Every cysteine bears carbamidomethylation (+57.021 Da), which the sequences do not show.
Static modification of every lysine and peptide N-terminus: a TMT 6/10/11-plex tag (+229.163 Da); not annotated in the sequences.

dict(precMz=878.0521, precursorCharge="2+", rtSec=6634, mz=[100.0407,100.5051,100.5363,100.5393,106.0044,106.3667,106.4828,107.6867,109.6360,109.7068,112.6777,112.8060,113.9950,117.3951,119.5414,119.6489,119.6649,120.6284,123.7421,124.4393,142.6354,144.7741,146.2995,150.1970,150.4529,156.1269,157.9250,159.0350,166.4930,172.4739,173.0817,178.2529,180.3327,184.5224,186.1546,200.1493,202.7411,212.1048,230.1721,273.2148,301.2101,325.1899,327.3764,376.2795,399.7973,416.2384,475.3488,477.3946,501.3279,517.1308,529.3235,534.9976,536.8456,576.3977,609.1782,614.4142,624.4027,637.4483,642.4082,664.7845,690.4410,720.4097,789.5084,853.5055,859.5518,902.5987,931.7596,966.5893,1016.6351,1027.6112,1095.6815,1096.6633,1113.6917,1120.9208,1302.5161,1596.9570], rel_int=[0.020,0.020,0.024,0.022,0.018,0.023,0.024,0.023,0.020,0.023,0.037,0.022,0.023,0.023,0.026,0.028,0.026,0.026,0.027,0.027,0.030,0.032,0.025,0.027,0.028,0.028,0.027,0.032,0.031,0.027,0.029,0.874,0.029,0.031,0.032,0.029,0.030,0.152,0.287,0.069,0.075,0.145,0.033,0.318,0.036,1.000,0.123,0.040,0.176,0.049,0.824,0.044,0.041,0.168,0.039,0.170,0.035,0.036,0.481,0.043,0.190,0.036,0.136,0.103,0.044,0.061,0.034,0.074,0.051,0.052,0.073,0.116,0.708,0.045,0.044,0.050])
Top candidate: ADLIPNLVNTVK [high]
Modified residues: only the fixed ones | Calculated mass: 1754.0708 Da | Explained intensity: 69% | Bond coverage: 11 of 11 | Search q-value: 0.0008 | From protein: LemA family protein (Dhaf_0874, B8FX51) | Protein positions: 47-58 | Taxon: Desulfitobacterium hafniense | Measured neutral mass: 1754.090 Da | Order taken from the database: none
Explained peaks:
416.24	b2
529.32	b3
1113.69	y8
642.41	b4
376.28	y1
230.17	whole tag
690.44	y4
501.33	a3
614.41	a4
576.40	y3
212.10	PN internal
325.19	IPN internal
789.51	y5
475.35	y2
1096.66	y8-NH3
853.51	b6
301.21	b1
966.59	b7
1095.68	y8-H2O
273.21	a1
902.60	y6
1016.64	y7
624.40	b4-H2O

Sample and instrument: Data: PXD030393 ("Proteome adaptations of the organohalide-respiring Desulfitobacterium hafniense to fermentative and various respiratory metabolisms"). This sample is of Desulfitobacterium hafniense DCB-2 origin. The sample: strain: DCB-2; material: cells; extract: OFF-Gel peptide fraction; fraction: 06. The sample was digested using trypsin. Fragment spectra were generated by HCD and measured on Orbitrap Fusion Lumos.